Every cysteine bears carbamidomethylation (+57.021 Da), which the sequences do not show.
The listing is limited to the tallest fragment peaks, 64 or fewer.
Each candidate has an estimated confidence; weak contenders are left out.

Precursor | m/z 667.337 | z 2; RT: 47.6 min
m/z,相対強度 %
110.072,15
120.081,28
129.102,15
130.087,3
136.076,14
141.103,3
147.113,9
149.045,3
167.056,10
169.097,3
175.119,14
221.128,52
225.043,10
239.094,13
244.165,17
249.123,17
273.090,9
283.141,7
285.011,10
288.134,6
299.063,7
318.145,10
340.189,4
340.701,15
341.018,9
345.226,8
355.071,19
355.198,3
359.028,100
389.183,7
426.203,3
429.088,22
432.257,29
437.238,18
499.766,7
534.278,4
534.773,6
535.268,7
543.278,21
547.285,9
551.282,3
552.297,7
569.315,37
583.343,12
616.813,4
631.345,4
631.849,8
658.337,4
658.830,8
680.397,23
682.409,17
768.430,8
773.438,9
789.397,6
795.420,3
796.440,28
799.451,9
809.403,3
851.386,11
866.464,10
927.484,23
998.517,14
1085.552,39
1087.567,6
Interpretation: TFSAMNLHSGLR, 99%
Modified residues: none; Molecular formula: C57H92N18O17S; Backbone bonds with an ion: 9 of 11; Observed mass: 1332.659 Da; Residues the ladder does not order: N6-L7, G10-L11
Marked peaks: 221.13 (a2), 1085.55 (y10), 569.32 (y5), 432.26 (y4), 796.44 (y7), 120.08 (F immonium), 927.48 (y8), 543.28 (y10 2+), 249.12 (b2), 110.07 (H immonium), 175.12 (y1), 998.52 (y9), 318.15 (b3-H2O), 345.23 (y3), 658.83 (p-NH3 2+), 389.18 (b4-H2O), 499.77 (y9 2+), 534.28 (y10-H2O 2+), 616.81 (y11 2+), 658.34 (p-H2O 2+)

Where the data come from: Material from Homo sapiens was analysed. Fragmentation was carried out by HCD.